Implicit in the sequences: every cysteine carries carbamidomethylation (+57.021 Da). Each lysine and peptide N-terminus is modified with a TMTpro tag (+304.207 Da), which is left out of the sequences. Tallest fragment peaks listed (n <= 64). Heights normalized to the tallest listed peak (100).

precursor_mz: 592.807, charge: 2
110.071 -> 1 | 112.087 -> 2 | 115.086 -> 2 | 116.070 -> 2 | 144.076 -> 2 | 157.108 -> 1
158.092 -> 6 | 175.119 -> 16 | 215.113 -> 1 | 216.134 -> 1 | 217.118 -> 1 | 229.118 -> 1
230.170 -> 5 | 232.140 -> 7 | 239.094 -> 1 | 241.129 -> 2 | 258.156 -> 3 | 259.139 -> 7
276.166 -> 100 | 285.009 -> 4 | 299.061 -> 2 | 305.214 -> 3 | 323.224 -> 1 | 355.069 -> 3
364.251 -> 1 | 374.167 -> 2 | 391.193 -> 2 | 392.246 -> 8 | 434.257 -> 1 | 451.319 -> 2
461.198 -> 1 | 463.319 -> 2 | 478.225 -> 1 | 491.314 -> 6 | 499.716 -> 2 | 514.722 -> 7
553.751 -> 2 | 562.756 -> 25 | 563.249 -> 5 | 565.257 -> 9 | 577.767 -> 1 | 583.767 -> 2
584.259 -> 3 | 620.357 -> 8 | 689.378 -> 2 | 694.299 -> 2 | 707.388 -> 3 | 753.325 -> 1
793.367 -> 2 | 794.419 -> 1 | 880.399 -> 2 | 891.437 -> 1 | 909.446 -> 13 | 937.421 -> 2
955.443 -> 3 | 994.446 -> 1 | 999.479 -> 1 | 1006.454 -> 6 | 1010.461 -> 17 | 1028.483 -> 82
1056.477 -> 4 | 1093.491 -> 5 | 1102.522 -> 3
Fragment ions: y2 = 276.166, y1 = 175.119, b6 = 909.446, y5 = 565.257, b1 = 392.246, b3 = 620.357, y2-NH3 = 259.139, y1-NH3 = 158.092, b2 = 491.314, cleaved tag = 305.214, b4 = 707.388, y2-H2O = 258.156, R-NH3 immonium = 112.087, y3-NH3 = 374.167, y3 = 391.193, y7 = 793.367, b4-H2O = 689.378, y6 = 694.299, a2 = 463.319, b6-H2O = 891.437, y4 = 478.225, a1 = 364.251, y1-H2O = 157.108, b5 = 794.419, int VE = 229.118, y4-NH3 = 461.198
Hits: {"SVESSDTR": "99%"}
Mods: only the fixed ones
Theoretical neutral mass: 1183.6005 Da
Bond coverage: 7 of 7
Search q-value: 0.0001
Observed mass: 1183.599 Da

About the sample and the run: In terms of species, the sample is from Mus musculus. Experimental condition: material: chondrocytes; extract: total protein (unenriched); fraction: 11. The proteins were cleaved with trypsin. Instrument | Orbitrap Fusion Lumos.